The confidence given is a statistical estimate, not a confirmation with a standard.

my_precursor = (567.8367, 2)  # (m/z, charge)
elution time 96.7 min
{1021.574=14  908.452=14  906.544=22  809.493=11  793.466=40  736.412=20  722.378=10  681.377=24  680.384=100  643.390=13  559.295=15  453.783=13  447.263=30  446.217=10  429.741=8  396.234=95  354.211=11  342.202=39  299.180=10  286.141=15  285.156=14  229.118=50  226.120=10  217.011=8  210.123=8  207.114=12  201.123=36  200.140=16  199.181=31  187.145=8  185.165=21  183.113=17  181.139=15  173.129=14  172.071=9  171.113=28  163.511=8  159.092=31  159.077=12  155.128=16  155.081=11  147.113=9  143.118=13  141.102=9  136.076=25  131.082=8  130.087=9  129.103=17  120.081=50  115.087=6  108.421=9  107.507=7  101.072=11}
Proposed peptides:
  LDLLGNLPGSK[Label:13C(6)15N(2)]: 99%
Modified residues: a heavy SILAC label on K11; Elemental formula: C44[13C]6H87N11[15N]2O16; Calculated mass: 1133.6536 Da; Error: +4.6 ppm; Explained intensity: 48%; Bonds covered: 7 of 10; Source protein: Proliferation marker protein Ki-67 (MKI67, P46013); Stretches of unproven order: G5-L7, G9-S10
Interpreted peaks:
155.128: y1
299.180: y3
396.234: y4
680.384: y7
793.466: y8
906.544: y9
453.783: y9++
1021.574: y10
229.118: b2
342.202: b3
201.123: a2
143.118: LG-CO internal
155.081: PG internal
171.113: LG internal
172.071: GN internal
285.156: LGN internal

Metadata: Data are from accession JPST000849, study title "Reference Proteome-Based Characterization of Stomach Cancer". organism=Homo sapiens. Quantitative proteomic characterization of stomach (gastric) cancer cell lines using a SILAC-labelled reference proteome as an internal standard. Several gastric cancer cell lines (SNU-1, SNU-5, SNU-16, MKN-45, MKN-74) were analysed with replicates and peptide fractionation. The sample: strain: MKN-45; material: cells; health: stomach cancer; fraction: fraction 7. Peptides were generated by digestion with trypsin. The instrument in this experiment was Q Exactive; ions were fragmented by HCD.